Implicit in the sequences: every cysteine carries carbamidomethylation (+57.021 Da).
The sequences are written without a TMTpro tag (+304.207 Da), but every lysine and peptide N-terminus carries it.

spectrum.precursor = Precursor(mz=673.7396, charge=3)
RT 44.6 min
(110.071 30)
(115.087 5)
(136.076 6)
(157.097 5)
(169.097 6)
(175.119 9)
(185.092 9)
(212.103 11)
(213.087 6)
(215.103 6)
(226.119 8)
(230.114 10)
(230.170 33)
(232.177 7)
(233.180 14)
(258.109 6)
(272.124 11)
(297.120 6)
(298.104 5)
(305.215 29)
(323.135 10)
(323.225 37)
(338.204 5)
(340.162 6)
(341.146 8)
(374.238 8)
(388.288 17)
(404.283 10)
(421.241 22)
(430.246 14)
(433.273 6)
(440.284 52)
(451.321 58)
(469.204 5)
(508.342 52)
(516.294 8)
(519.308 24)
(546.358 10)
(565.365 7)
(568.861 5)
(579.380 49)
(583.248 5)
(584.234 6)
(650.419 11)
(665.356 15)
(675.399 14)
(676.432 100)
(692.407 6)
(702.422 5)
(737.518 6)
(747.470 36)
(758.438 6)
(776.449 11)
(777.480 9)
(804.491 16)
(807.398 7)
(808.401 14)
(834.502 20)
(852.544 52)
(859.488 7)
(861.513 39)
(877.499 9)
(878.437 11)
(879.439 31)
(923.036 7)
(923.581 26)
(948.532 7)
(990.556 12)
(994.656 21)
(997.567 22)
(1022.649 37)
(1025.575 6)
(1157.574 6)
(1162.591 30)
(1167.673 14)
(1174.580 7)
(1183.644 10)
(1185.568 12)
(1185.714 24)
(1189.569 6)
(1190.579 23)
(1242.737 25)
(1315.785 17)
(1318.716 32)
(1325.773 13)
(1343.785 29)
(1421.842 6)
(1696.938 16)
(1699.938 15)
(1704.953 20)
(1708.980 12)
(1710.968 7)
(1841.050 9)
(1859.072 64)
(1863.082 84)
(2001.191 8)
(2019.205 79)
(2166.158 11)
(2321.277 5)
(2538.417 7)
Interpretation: KDAVYGTPQK (prob. 99%)
Modified residues: only the fixed ones | Formula: C73[13C]21H154N16[15N]6O25 | Theoretical neutral mass: 2018.1982 Da | Mass error: -0.6 ppm | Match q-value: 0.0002 | Protein's organism: Rattus norvegicus
Peak assignments: 451.32 y1+, 579.38 y2+, 676.43 y3+, 777.48 y4+, 834.50 y5+, 997.57 y6+, 1167.67 y8+, 737.52 b1+, 852.54 b2+, 923.58 b3+, 1022.65 b4+, 1185.71 b5+, 1242.74 b6+, 1343.79 b7+, 1325.77 b7-H2O+, 994.66 a4+, 1315.79 a7+, 2019.21 p+, 136.08 imm. Y, 305.22 whole tag

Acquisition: organism=Rattus norvegicus. Experimental condition: material: hippocampus; time: young adult (8 weeks old at start); tmt mix: ethanol gavage and water gavage rats; fraction: 11. Protease for the digest: trypsin. Instrument = Q Exactive HF.